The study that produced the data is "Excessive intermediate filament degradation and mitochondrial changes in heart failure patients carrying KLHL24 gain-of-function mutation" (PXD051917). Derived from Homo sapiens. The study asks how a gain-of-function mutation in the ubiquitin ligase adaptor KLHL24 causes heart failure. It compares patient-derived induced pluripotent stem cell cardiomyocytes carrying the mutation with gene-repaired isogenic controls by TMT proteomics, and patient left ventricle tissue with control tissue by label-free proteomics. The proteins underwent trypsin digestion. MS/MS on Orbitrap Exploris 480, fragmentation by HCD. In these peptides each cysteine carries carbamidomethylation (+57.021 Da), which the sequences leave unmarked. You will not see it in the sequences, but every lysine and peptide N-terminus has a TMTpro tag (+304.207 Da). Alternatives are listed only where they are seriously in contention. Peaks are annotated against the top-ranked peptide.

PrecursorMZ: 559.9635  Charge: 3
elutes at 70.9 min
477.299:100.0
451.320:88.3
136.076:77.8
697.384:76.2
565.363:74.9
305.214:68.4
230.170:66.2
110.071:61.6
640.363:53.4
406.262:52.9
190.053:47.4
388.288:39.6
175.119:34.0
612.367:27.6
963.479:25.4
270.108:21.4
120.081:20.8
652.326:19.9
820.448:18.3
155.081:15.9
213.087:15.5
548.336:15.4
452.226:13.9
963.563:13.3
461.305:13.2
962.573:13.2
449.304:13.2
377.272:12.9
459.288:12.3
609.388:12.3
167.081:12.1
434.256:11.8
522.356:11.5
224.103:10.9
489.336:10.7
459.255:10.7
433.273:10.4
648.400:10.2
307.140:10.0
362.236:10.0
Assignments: 136.076 Imm-Y | 155.081 internal GP | 213.087 internal PN(deam) | 270.108 internal GPN(deam) | 305.214 tag ion | 406.262 b1 | 449.304 a2 | 451.320 y1 | 459.288 b2-H2O | 477.299 b2 | 548.336 y2-NH3 | 565.363 y2 | 612.367 a3 | 640.363 b3 | 648.400 y3-CH4SO | 697.384 b4 | 820.448 y5-CH4SO
Peptide matches:
1. TAYGPN(deam)GM(ox)NK	75%
2. TAYGP(ox)N(deam)GMNK	20%
Localization is not certain.
From protein: T-complex protein 1 subunit theta (CCT8, P50990) | Protein's organism: Homo sapiens | Precursor neutral mass: 1676.869 Da